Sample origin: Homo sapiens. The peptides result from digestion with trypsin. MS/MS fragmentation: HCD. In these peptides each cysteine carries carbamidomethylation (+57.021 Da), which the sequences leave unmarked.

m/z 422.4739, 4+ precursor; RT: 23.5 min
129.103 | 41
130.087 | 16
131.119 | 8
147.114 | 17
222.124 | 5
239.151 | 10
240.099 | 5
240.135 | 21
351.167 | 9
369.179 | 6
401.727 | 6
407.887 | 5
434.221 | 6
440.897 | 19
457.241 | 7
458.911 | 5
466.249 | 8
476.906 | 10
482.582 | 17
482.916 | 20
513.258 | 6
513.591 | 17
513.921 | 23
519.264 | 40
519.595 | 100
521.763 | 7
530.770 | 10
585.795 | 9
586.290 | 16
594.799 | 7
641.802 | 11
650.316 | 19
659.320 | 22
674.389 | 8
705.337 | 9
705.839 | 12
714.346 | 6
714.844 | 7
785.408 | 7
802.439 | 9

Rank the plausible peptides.
- LQKEQEEQERLEK (0.99)

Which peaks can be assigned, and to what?
129.10 → y1-H2O
130.09 → y1-NH3
147.11 → y1
401.73 → y6^2+
457.24 → y7-H2O^2+
466.25 → y7^2+
482.58 → y11^3+
482.92 → y11^3+ M+1
521.76 → y8-H2O^2+
530.77 → y8^2+
585.80 → y9-H2O^2+
586.29 → y9-NH3^2+
594.80 → y9^2+
650.32 → y10-H2O^2+
659.32 → y10^2+
674.39 → y5
802.44 → y6

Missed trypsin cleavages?
2, namely after K3 and R10.

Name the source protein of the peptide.
MAP7 domain-containing protein 2 (MAP7D2, Q96T17), residues 413 to 425.

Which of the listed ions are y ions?
y1, y5, y6, y7, y8, y9, y10 and y11.